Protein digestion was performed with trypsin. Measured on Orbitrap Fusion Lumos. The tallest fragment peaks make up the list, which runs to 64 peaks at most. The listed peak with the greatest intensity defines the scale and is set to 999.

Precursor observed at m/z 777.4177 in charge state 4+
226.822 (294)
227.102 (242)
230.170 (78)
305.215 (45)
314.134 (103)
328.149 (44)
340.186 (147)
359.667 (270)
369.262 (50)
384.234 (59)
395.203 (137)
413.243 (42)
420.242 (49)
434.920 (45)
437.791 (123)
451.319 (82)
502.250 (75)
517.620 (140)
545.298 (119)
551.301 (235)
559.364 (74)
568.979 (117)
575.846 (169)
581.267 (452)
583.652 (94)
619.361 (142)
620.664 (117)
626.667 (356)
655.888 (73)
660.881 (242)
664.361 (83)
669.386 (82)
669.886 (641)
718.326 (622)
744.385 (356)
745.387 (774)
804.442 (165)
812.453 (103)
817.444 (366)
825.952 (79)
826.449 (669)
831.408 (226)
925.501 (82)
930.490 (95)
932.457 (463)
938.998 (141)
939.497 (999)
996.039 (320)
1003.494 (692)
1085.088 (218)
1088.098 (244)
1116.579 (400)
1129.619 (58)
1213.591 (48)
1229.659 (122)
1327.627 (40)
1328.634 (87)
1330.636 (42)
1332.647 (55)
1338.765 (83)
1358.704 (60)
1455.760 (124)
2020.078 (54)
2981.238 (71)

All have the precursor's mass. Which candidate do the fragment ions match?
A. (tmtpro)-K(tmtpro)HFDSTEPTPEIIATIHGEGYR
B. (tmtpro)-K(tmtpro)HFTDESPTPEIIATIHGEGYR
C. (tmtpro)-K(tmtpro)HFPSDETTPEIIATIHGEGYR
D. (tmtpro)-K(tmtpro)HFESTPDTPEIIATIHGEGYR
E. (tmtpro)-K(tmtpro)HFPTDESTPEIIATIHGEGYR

Best fit: D
Matched b and y ions stand at 23 for A, 25 for B, 24 for C, 29 for D and 23 for E.

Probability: 0.99
Fragment matches: 395.20 [y3] | 581.27 [y5] | 718.33 [y6] | 359.67 [y6++] | 831.41 [y7] | 932.46 [y8] | 1003.49 [y9] | 502.25 [y9++] | 1116.58 [y10] | 1229.66 [y11] | 1358.70 [y12] | 1455.76 [y13] | 369.26 [b1++] | 437.79 [b2++] | 575.85 [b4++] | 384.23 [b4+++] | 619.36 [b5++] | 413.24 [b5+++] | 1338.77 [b6] | 669.89 [b6++] | 517.62 [b8+++] | 826.45 [b9++] | 551.30 [b9+++] | 583.65 [b10+++] | 939.50 [b11++] | 626.67 [b11+++] | 996.04 [b12++] | 664.36 [b12+++] | 1088.10 [b14++] | 660.88 [b6-H2O++] | 817.44 [b9-H2O++] | 930.49 [b11-H2O++] | 1129.62 [b15-H2O++] | 227.10 [int PE] | 314.13 [int TPD] | 328.15 [int TPE] | 340.19 [int PEI] | 305.22 [intact tag]